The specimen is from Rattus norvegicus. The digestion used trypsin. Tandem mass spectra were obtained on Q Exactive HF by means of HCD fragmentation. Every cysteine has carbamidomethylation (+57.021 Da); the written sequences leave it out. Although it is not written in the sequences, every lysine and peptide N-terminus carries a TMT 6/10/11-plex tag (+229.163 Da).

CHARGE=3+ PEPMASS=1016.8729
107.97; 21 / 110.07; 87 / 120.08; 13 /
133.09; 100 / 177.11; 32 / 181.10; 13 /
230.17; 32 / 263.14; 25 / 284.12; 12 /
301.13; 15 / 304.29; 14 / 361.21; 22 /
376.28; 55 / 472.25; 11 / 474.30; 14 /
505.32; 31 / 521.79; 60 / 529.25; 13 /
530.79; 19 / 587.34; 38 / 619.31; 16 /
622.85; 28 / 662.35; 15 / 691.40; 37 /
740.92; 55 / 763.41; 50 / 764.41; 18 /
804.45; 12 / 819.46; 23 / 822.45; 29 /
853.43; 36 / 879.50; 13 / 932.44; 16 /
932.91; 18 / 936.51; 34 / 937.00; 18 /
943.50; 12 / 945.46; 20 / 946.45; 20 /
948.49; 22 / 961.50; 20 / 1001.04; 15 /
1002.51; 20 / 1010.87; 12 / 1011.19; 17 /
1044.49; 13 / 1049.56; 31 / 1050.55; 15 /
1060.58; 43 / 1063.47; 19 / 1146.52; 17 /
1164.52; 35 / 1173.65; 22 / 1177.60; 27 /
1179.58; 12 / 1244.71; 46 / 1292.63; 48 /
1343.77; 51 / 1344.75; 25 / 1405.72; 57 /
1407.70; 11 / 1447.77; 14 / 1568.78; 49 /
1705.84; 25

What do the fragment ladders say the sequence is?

Charge 3+ and m/z 1016.8729 put the neutral mass of the precursor at 3047.597 Da.

Stepping through the y ions from the C-terminus, beginning from water plus a proton (19.018):
y1 376.28: +357.26 = K(+229.16)
y2 505.32: +129.04 = E
y3 691.40: +186.08 = W
y4 819.46: +128.06 = Q
y5 948.49: +129.03 = E
y7 1177.60: +229.11 = a gap that may be Q + T (this step gives no order)
y8 1292.63: +115.03 = D
y9 1405.72: +113.09 = L/I
y10 1568.78: +163.06 = Y
y11 1705.84: +137.06 = H
Whole peptide (MH+) minus the last y ion: 1342.76 = a gap (residues unknown)

Reading from the N-terminal end, the b series starts at a proton (1.007):
b1 361.21: +360.20 = M with the terminal +229.16
b2 474.30: +113.09 = L/I
b4 662.35: +188.05 = a gap that may be G + M (this step gives no order)
b5 763.41: +101.06 = T
b7 961.50: +198.09 = a gap that may be P + T (this step gives no order)
b8 1060.58: +99.08 = V
b9 1173.65: +113.07 = L/I
b10 1244.71: +71.06 = A
b11 1343.77: +99.06 = V

That gives ML[188.05]T[198.09]VLAVHYLD[229.11]EQWEK; these steps do not settle the rest. Read L as L or I.

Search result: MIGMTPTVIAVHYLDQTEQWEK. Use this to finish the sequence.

The gap of 188.05 is GM, calculated 188.062.
The gap of 198.09 is PT, calculated 198.100.
The gap of 229.11 is QT, calculated 229.106.
The whole peptide comes to 3047.587 Da, against 3047.597 measured.

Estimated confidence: confident, 99%
Annotated peaks: 110.07 (imm. H), 230.17 (tag ion), 301.13 (internal-HY), 361.21 (b1), 376.28 (y1), 474.30 (b2), 505.32 (y2), 662.35 (b4), 691.40 (y3), 740.92 (b12²⁺), 763.41 (b5), 819.46 (y4), 822.45 (b13²⁺), 853.43 (y11²⁺), 936.51 (b15²⁺), 943.50 (b7-H2O), 948.49 (y5), 961.50 (b7), 1010.87 (parent-H2O³⁺), 1011.19 (parent-NH3³⁺), 1049.56 (y6), 1060.58 (b8), 1173.65 (b9), 1177.60 (y7), 1179.58 (b19²⁺), 1244.71 (b10), 1292.63 (y8), 1343.77 (b11), 1405.72 (y9), 1568.78 (y10), 1705.84 (y11)